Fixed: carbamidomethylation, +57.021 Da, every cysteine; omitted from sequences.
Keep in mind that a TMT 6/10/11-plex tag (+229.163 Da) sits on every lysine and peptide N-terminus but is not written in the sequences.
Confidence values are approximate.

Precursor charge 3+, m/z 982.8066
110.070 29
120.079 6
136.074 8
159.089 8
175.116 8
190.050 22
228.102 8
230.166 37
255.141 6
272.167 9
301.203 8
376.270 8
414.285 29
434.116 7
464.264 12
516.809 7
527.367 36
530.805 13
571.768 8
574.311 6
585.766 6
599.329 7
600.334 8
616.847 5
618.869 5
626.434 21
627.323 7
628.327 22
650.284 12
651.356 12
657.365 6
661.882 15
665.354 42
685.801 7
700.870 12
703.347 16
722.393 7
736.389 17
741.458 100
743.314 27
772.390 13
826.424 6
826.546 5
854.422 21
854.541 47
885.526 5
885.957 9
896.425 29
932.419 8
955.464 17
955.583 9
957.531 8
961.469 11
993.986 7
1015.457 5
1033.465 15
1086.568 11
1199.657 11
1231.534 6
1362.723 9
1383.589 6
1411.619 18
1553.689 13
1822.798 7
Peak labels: immonium H = 110.070; immonium Y = 136.074; y1 = 175.116; intact tag = 230.166; b8^2 = 585.766; y11^2 = 600.334; b9^2 = 650.284; b4 = 657.365; b10^2 = 685.801; y13-18^2 = 722.393; b11^2 = 743.314; b5 = 772.390; b6 = 932.419; y9 = 957.531; b7-18 = 1015.457; b7 = 1033.465; y10 = 1086.568; y11 = 1199.657; y12 = 1362.723
Rank 1: VVNDDCTHEADVYIESGIIQQVGR (0.99)
Chemical formula: C122[13C]4H201N34[15N]O44S | Calculated mass: 2945.4392 Da | Error: -14.0 ppm | Intensity explained: 25% | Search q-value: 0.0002 | Protein: Dihydropyrimidinase-related protein 5 (Dpysl5, Q9EQF6) | Species: Mus musculus | Neutral mass: 2945.398 Da | Order taken from the database: V1-D4, S16-G23

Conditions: The origin of the sample is Mus musculus. Striatal proteins digested on S-Trap with trypsin/LysC, TMT 11-plex labelled, pooled, high-pH reversed-phase fractionated into 24 fractions; nanoLC on C18 with Orbitrap Exploris 240 plus FAIMS Pro (CV -45/-60), HCD MS/MS. The sample: run type: fraction series; material: striatum; mixed conditions: vehicle + L-dopa and sitagliptin + L-dopa; fraction: fraction 09. Peptides were produced with trypsin as the protease. MS2 spectra: HCD, acquired on Orbitrap Exploris 240.